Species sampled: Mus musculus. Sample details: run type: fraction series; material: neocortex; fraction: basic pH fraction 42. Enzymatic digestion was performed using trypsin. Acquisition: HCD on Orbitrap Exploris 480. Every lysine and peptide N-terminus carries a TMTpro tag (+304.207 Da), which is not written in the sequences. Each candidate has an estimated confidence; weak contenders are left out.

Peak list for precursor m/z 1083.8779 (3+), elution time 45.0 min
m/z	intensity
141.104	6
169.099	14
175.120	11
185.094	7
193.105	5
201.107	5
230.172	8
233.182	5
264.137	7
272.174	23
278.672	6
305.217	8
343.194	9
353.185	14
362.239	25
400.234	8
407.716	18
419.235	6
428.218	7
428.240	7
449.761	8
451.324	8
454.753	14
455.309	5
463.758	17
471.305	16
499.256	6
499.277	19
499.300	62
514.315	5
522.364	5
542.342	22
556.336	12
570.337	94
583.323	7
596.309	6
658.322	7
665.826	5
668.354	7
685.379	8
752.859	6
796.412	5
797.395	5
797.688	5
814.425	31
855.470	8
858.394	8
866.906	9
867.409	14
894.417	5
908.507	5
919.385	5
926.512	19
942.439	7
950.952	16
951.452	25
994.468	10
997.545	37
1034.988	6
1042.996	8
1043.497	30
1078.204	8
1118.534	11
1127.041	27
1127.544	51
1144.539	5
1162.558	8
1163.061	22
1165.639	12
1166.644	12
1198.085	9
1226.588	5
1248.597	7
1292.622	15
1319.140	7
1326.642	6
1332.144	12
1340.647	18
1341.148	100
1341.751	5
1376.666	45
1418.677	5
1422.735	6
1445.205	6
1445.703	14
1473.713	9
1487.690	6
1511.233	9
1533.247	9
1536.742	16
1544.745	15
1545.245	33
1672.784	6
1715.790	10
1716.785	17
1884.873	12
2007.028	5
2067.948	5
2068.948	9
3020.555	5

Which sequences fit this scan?
GHAPSTAAPAPSPAPMSSSVQSDEERQPR - near certain

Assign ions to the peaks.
{"b3": 570.337, "b2": 499.300, "y21(2+) 13C": 1127.544, "b8": 997.545, "y6": 814.425, "y21(2+)": 1127.041, "y17(2+) 13C": 951.452, "b1": 362.239, "y2": 272.174, "a3": 542.342, "y22(2+) 13C": 1163.061, "b8(2+)": 499.277, "b7": 926.512, "y26(2+)": 1340.647, "y6(2+)": 407.716, "b7(2+)": 463.758, "y15-NH3 13C": 1716.785, "a2": 471.305, "y17(2+)": 950.952, "b7-H2O(2+)": 454.753, "y15(2+) 13C": 867.409, "int(PAPS)": 353.185, "int(AP)": 169.099, "b10 13C": 1166.644, "b10": 1165.639, "y26-NH3(2+)": 1332.144, "y4": 556.336, "y21-NH3(2+)": 1118.534, "y1": 175.120, "y15-NH3": 1715.790, "y18(2+)": 994.468, "y5(2+)": 343.194, "y15(2+)": 866.906, "y23(2+)": 1198.085, "y19-NH3 13C": 2068.948, "b6": 855.470, "intact tag": 305.217, "parent-NH3(3+)": 1078.204, "y5": 685.379, "y22(2+)": 1162.558, "y3": 400.234, "y15-NH3(2+)": 858.394, "y19(2+)": 1042.996, "y24(2+)": 1248.597, "b6(2+)": 428.240, "int(PSTAA)": 428.218, "y5-NH3": 668.354, "y17-NH3(2+)": 942.439, "int(PS)": 185.094, "b10(2+)": 583.323, "y4(2+)": 278.672, "b6-H2O(2+)": 419.235, "y13-NH3": 1487.690, "int(AP-CO)": 141.104, "y13(2+)": 752.859, "y10-NH3": 1226.588, "y6-NH3": 797.395, "b7-H2O": 908.507, "y9": 1144.539, "y6-H2O": 796.412, "y19-NH3": 2067.948, "y11(2+)": 665.826}